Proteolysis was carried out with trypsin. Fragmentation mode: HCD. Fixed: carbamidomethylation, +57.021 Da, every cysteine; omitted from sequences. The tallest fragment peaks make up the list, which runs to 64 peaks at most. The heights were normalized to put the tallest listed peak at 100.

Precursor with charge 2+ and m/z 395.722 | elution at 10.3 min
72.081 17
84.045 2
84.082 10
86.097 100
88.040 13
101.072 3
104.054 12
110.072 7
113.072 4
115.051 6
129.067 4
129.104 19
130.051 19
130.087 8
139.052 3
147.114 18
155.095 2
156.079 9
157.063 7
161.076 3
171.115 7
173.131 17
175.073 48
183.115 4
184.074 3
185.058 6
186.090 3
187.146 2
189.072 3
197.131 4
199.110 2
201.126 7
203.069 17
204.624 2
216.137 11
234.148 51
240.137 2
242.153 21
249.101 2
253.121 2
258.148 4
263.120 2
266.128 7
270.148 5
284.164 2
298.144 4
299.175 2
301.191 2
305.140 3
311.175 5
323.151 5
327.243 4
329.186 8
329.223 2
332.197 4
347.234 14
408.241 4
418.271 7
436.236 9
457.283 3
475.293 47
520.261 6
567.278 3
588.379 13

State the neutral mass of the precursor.
789.429 Da = 2 × (m/z − 1.00728).

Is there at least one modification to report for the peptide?
No, there is none to report.

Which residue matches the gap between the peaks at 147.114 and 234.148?
The separation is 87.034, consistent with serine (S) at residue mass 87.032.

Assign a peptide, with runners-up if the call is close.
DSLGALSK, probability 99%

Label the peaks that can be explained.
K-NH3 immonium at 84.08 | L/I immonium at 86.10 | a_1 at 88.04 | internal GA-CO at 101.07 | internal GA at 129.07 | y_1-H2O at 129.10 | y_1-NH3 at 130.09 | y_1 at 147.11 | internal LG at 171.12 | a_2 at 175.07 | b_2-H2O at 185.06 | y_4-NH3++ at 201.13 | b_2 at 203.07 | y_2-H2O at 216.14 | y_2 at 234.15 | internal SLG-H2O at 240.14 | internal LGA at 242.15 | internal SLG at 258.15 | b_3-H2O at 298.14 | internal SLGA at 329.19 | y_3-H2O at 329.22 | y_3 at 347.23 | y_4 at 418.27 | y_5-H2O at 457.28 | y_5 at 475.29 | y_6 at 588.38